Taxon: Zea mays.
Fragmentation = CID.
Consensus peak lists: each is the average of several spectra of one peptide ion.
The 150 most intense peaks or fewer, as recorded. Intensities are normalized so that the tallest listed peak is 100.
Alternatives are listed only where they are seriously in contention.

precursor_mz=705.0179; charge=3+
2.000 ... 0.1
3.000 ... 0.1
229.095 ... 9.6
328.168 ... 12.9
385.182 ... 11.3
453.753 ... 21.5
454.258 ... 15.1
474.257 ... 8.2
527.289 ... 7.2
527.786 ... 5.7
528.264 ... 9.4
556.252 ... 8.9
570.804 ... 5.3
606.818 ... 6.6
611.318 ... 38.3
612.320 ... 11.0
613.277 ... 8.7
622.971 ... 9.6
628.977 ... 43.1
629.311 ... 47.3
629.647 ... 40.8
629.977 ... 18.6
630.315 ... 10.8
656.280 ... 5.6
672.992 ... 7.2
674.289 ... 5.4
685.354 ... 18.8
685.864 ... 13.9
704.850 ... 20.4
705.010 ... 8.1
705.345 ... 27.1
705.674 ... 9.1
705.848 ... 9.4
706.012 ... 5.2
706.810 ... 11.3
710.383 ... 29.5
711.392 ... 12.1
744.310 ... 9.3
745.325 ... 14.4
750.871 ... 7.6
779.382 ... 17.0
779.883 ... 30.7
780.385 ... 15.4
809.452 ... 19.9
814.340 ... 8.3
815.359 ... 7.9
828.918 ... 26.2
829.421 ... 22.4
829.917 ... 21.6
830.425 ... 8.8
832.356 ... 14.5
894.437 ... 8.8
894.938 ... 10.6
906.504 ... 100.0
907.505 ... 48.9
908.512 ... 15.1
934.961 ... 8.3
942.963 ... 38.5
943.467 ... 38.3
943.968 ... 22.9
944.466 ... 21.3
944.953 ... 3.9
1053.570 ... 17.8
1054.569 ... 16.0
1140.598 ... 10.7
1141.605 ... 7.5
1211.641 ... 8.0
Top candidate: PMPMVGMGTASFPVVHEAVR
Confidence: 99%
Mods: none
Theoretical neutral mass: 2112.0319 Da
Share of listed intensity explained: 84%
Fragment assignments: b2 229.095, int PMV 328.168, int PMVG 385.182, y8^2 453.753, y8^2 isotope 454.258, y4 474.257, y9^2 527.289, y9^2 isotope 527.786, a5 528.264, b5 556.252, y10^2 570.804, y5 611.318, y5 isotope 612.320, b6 613.277, y18^3 628.977, y18^3 isotope 629.311, y18^3 2nd isotope 629.647, y18^3 3rd isotope 629.977, y13^2 685.354, y13^2 isotope 685.864, parent^3 705.010, y6 710.383, y6 isotope 711.392, b7 744.310, y14^2 750.871, y15^2 779.382, y15^2 isotope 779.883, y15^2 2nd isotope 780.385, y7 809.452, y16^2 828.918, y16^2 isotope 829.421, y16^2 2nd isotope 829.917, y16^2 3rd isotope 830.425, y17^2 894.437, y17^2 isotope 894.938, y8 906.504, y8 isotope 907.505, y8 2nd isotope 908.512, y18^2 942.963, y18^2 isotope 943.467, y18^2 2nd isotope 943.968, y18^2 3rd isotope 944.466, y9 1053.570, y9 isotope 1054.569, y10 1140.598, y10 isotope 1141.605, y11 1211.641